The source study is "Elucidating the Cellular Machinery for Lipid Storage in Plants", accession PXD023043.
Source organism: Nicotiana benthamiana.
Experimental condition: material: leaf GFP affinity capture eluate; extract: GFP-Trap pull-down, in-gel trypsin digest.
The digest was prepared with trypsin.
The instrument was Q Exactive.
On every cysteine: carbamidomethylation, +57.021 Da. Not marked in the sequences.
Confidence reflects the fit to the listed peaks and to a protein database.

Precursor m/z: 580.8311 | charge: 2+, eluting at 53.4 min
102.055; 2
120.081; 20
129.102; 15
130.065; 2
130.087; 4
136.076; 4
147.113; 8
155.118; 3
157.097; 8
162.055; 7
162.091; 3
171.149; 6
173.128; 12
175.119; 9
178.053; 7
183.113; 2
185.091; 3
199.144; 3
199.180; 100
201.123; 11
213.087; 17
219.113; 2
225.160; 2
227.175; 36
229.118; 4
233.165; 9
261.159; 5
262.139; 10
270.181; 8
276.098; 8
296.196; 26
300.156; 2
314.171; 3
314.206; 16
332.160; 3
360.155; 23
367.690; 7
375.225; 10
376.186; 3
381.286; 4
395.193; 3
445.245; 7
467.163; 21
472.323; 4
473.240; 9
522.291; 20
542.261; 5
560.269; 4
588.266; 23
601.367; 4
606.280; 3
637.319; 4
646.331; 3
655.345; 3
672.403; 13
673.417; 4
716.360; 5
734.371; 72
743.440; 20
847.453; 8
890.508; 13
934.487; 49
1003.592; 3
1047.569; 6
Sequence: LLSLPDFLDK (99%)
Modified residues: none
Elemental formula: C55H89N11O16
Calculated mass: 1159.6489 Da
Share of listed intensity explained: 73%
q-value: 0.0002
Neutral mass: 1159.648 Da
Order not shown by the fragments: none
Identified fragments:
* 120.081 = immonium F
* 129.102 = y1-H2O+
* 130.087 = y1-NH3+
* 147.113 = y1+
* 173.128 = LS-CO internal
* 183.113 = LS-H2O internal
* 185.091 = PD-CO internal
* 199.180 = a2+
* 201.123 = LS internal
* 213.087 = PD internal
* 227.175 = b2+
* 229.118 = LD internal
* 233.165 = FL-CO internal
* 261.159 = FL internal
* 262.139 = y2+
* 296.196 = b3-H2O+
* 314.206 = b3+
* 360.155 = PDF internal
* 367.690 = y6++
* 375.225 = y3+
* 376.186 = DFL internal
* 473.240 = LPDF internal
* 522.291 = y4+
* 588.266 = PDFLD internal
* 637.319 = y5+
* 716.360 = y6-H2O+
* 734.371 = y6+
* 847.453 = y7+
* 934.487 = y8+
* 1047.569 = y9+
Looks chimeric with: GVLFAAEALLR, charge 2, m/z 580.35; its peaks: b2+ 157.097, y1+ 175.119, b3+ 270.181, y4+ 472.323, y5+ 601.367, y6+ 672.403, y7+ 743.440, y8+ 890.508, y9+ 1003.592